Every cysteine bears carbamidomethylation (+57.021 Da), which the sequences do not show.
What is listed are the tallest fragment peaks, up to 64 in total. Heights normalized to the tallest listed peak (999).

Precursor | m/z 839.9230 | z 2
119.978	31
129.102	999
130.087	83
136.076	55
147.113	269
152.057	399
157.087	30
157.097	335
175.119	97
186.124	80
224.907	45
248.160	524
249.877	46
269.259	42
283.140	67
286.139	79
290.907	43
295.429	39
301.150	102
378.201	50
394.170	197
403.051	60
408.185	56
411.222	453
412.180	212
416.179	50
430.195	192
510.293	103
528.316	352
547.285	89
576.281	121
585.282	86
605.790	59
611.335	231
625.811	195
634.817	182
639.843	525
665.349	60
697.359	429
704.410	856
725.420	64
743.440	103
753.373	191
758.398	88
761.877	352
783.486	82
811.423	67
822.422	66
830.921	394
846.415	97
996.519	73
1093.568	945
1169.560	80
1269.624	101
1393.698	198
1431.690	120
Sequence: GVEN[Deamidated]GKPTHFTVYTK
Estimated confidence: 99%
Mods: deamidation on N4 | Chemical formula: C76H115N19O24 | Matched intensity: 70% | Protein's organism: Homo sapiens | Measured neutral mass: 1677.831 Da | Order not fixed by the main ion series: G5-K6, T8-H9
Fragment assignments:
y1	147.113
y2	248.160
y3	411.222
y4	510.293
y5	611.335
y6	758.398
y8	996.519
y9	1093.568
y9^2+	547.285
y11^2+	639.843
y12	1393.698
y12^2+	697.359
y13^2+	761.877
y14^2+	811.423
b2	157.097
b3	286.139
b11	1169.560
b11^2+	585.282
b12^2+	634.817
b13	1431.690
y1-NH3	130.087
y13-NH3^2+	753.373
b11-H2O^2+	576.281
b12-H2O^2+	625.811
a2	129.102
p-H2O^2+	830.921
int. GK	186.124
int. N[Deamidated]GK	301.150
int. EN[Deamidated]GK	430.195
immonium Y	136.076

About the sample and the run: Organism(s): Homo sapiens. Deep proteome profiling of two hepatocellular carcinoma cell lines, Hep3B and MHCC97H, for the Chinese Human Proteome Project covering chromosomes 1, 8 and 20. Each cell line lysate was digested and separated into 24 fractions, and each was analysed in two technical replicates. The sample: run type: fraction series; strain: Hep3B; material: cells; health: hepatocellular carcinoma; method: Q Exactive, data-dependent LC-MS/MS; fraction: fraction 2. Peptide fragmentation: HCD.